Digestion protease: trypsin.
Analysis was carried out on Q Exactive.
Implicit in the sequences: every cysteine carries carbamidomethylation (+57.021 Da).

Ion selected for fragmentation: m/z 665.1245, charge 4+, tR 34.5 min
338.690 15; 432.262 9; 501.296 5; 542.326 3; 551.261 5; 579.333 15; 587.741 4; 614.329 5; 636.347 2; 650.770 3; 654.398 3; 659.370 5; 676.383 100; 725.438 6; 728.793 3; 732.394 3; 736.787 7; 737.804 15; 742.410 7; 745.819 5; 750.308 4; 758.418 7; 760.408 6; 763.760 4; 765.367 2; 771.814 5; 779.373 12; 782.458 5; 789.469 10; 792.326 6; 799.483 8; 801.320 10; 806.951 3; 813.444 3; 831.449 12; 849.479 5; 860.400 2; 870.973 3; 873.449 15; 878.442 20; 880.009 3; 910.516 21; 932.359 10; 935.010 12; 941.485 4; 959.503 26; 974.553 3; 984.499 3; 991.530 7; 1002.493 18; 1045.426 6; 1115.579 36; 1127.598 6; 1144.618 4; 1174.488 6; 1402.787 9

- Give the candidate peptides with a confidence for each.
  {"KVNVTMSAQPAKPIFAGQLPFGLSR": "99%"}

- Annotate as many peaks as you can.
  y4 432.262, y5 579.333, y6 676.383, y6^2+ 338.690, y7 789.469, y9 974.553, y13 1402.787, b5 542.326, b7 760.408, b8 831.449, b9 959.503, b11 1127.598, b15^2+ 806.951, b17^2+ 870.973, b18^2+ 935.010, b19^2+ 991.530, b7-18 742.410, b8-18 813.444, b9-18 941.485, int. PAKPIF 654.398

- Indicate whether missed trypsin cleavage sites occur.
  1 missed, following K1.

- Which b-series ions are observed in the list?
  b5, b7, b8, b9, b11, b15, b17, b18 and b19.

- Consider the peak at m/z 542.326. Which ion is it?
  What appears at m/z 542.326 is b5, namely the first 5 residues (KVNVT), charge 1+.